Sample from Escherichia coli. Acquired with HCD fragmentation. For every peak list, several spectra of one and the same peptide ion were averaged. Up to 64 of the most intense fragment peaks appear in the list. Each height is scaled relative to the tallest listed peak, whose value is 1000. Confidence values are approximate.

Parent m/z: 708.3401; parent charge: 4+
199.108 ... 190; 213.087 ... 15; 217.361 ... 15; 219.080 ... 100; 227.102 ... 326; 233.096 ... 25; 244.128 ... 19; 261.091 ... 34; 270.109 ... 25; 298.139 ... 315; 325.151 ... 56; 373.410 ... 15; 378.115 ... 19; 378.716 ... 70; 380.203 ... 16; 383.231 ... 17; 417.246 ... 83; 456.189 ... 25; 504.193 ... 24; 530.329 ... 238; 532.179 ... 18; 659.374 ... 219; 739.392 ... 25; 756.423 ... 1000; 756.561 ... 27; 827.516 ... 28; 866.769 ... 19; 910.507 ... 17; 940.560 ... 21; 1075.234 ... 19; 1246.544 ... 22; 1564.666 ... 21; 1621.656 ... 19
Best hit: GPN[Deamidated]MMIDEDTHAHLTPEAIPELLER, 0.90
Mods: deamidation on N3
Elemental formula: C121H192N32O42S2
Backbone bonds with an ion: 5 of 24
Organism: Escherichia coli
Interpreted peaks: int. TP at 199.108, int. PN[Deamidated] at 213.087, int. PE at 227.102, b3 at 270.109, int. PEA at 298.139, int. N[Deamidated]MM at 378.115, y6(2+) at 378.716, y3 at 417.246, y4 at 530.329, y5 at 659.374, y6-NH3 at 739.392, y6 at 756.423